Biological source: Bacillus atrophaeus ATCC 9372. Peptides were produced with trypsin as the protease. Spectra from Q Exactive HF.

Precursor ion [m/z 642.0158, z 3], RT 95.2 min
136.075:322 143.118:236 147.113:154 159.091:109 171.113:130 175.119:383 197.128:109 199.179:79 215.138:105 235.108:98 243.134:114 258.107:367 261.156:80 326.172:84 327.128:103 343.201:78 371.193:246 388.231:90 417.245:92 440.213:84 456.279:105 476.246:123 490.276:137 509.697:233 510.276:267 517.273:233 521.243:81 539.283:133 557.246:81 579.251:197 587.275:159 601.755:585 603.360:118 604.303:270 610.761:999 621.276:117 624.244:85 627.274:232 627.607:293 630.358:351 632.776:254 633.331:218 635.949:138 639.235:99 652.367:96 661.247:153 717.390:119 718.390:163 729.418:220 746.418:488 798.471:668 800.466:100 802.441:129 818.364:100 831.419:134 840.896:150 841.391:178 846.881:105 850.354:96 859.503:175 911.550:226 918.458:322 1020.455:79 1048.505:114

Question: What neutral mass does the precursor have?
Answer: The neutral mass is 1923.026 Da, from (m/z − 1.00728) × 3.

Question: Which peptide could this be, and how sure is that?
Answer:
- SGNKFVILFSNIQNNTK (confidence 99%)

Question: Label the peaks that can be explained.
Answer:
- 147.113: y1+
- 476.246: y4+
- 587.275: y5-NH3+
- 604.303: y5+
- 633.331: b6+
- 717.390: y6+
- 746.418: b7+
- 859.503: b8+
- 918.458: y8+
- 1048.505: y9-NH3+
Probable co-eluting peptide: GAEILPNDIVIK (2+, m/z 641.37): b3+ 258.107, b4+ 371.193, y7+ 798.471, y8+ 911.550